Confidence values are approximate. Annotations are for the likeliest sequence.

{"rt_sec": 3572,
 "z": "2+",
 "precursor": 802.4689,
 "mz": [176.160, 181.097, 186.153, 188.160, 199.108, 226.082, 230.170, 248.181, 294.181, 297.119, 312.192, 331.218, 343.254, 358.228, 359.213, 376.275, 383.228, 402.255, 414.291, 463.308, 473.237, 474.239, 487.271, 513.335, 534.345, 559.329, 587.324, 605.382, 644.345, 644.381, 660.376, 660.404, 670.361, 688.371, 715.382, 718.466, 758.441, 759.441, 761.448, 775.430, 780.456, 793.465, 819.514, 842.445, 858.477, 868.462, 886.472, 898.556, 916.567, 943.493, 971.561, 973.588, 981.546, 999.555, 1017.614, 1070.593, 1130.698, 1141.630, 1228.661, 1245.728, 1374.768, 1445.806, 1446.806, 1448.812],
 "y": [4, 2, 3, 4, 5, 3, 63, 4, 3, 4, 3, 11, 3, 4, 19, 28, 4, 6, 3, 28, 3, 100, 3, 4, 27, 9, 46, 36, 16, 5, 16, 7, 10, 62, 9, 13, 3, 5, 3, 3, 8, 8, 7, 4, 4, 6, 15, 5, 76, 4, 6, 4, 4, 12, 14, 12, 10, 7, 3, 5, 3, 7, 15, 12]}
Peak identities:
y1: 376.275
y2: 463.308
y3: 534.345
y4: 605.382
y5: 718.466
y6: 819.514
y7: 916.567
y8: 1017.614
y9: 1130.698
y10: 1245.728
b1: 359.213
b2: 474.239
b3: 587.324
b4: 688.371
b6: 886.472
b7: 999.555
b8: 1070.593
b9: 1141.630
b10: 1228.661
y7-H2O: 898.556
b4-H2O: 670.361
b6-H2O: 868.462
b7-H2O: 981.546
a1: 331.218
a3: 559.329
a4: 660.376
a6: 858.477
a7: 971.561
prec-H2O++: 793.465
int TP-H2O: 181.097
int TP: 199.108
int LTP-H2O: 294.181
int LTP: 312.192
int PTIA: 383.228
intact tag: 230.170
Likeliest peptide: (tmt)-EDLTPTIAASK(tmt)
Probability: 99%
Modified residues: a TMT 6/10/11-plex tag on the N-terminus and a TMT 6/10/11-plex tag on K11
Molecular formula: C65[13C]8H124N14[15N]2O23
Source protein: Serine protease HTRA2, mitochondrial (HtrA2, Q9VFJ3)
Position in protein: 85-95
Organism: Drosophila melanogaster
Order taken from the database: none

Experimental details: Sample from Drosophila melanogaster. Peptides were produced with trypsin as the protease. The peptide ions were fragmented by HCD; the mass spectrometer was Orbitrap Fusion.